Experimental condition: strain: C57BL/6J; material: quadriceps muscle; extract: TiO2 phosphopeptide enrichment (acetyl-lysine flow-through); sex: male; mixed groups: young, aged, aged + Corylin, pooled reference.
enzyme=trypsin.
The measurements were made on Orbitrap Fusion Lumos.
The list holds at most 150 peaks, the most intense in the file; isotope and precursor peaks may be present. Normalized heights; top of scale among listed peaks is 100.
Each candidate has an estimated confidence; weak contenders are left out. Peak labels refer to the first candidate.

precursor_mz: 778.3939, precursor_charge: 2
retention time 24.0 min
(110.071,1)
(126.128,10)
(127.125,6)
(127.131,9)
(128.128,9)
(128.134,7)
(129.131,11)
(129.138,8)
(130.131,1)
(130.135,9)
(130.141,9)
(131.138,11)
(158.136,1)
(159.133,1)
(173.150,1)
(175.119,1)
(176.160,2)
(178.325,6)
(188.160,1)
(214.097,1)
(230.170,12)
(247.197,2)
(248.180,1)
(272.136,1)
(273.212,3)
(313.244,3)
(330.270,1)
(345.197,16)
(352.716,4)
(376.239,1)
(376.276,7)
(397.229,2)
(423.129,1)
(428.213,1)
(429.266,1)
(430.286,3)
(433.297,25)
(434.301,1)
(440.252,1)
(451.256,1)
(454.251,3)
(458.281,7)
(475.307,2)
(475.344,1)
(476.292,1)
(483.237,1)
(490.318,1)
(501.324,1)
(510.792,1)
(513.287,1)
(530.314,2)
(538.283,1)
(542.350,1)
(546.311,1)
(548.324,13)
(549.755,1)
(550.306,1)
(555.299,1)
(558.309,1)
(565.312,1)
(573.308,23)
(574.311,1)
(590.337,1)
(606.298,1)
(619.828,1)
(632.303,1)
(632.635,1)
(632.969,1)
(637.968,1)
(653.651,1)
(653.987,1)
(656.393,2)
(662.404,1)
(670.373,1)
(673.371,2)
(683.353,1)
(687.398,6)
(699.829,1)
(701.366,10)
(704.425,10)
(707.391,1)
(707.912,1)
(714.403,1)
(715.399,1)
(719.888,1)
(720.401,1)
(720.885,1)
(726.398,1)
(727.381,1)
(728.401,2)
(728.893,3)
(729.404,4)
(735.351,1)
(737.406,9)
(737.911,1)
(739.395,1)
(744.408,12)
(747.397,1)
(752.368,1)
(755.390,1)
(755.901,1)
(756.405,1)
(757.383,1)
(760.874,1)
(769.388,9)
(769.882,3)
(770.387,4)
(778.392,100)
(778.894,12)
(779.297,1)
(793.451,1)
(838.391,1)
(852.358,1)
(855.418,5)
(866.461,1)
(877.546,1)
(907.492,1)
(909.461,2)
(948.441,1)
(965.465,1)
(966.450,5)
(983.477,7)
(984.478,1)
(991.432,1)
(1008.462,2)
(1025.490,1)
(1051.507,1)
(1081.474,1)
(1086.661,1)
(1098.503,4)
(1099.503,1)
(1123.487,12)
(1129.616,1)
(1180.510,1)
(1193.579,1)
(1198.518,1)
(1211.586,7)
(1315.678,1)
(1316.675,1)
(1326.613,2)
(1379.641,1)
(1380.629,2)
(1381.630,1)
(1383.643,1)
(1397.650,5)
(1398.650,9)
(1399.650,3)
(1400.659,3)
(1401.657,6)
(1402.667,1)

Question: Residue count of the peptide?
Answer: 9 residues in total.

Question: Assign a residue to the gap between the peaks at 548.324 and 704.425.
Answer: Difference 156.101, in line with arginine (R) (residue mass 156.101).

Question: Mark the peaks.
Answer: 376.276 [y1 +K(+229.16)], 433.297 [y2 +G], 548.324 [y3 +D], 704.425 [y4 +R], 352.716 [y4(2+)], 855.418 [y5 +C(+47.98)], 428.213 [y5(2+)], 983.477 [y6 +Q], 1098.503 [y7 +D], 549.755 [y7(2+)], 1211.586 [y8 +L], 606.298 [y8(2+)], 345.197 [b1 +(+229.16)-D], 458.281 [b2 +L], 573.308 [b3 +D], 701.366 [b4 +Q], 852.358 [b5 +C(+47.98)], 1008.462 [b6 +R], 1123.487 [b7 +D], 1180.510 [b8 +G], 530.314 [y3-H2O], 687.398 [y4-NH3], 838.391 [y5-NH3], 965.465 [y6-H2O], 966.450 [y6-NH3], 483.237 [y6-H2O(2+)], 1081.474 [y7-NH3], 1193.579 [y8-H2O], 555.299 [b3-H2O], 683.353 [b4-H2O], 991.432 [b6-NH3], 430.286 [a2], 673.371 [a4], 769.388 [parent-H2O(2+)], 778.392 [parent(2+)], 272.136 [internal-RD], 423.129 [internal-C(+47.98)RD], 230.170 [whole tag], 126.128 [tag reporter], 127.125 [tag reporter], 127.131 [tag reporter], 128.128 [tag reporter], 128.134 [tag reporter], 129.131 [tag reporter], 129.138 [tag reporter], 130.131 [tag reporter], 130.135 [tag reporter], 130.141 [tag reporter], 131.138 [tag reporter], 434.301 [y2 M+1], 574.311 [b3 M+1], 778.894 [parent(2+) M+1], 984.478 [y6 M+1], 1099.503 [y7 M+1]

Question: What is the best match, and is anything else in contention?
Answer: (+229.16)-DLDQC(+47.98)RDGK(+229.16) (confidence 0.90)

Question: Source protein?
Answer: Protein S100-A10 (S100a10, P08207), residues 58 to 66.

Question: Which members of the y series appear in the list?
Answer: y1, y2, y3, y4, y5, y6, y7 and y8.

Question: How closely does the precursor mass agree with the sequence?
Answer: The error is +1.2 ppm relative to the theoretical m/z of 778.3930.

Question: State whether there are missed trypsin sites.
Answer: Missed cleavages: 1; C-terminal to R6.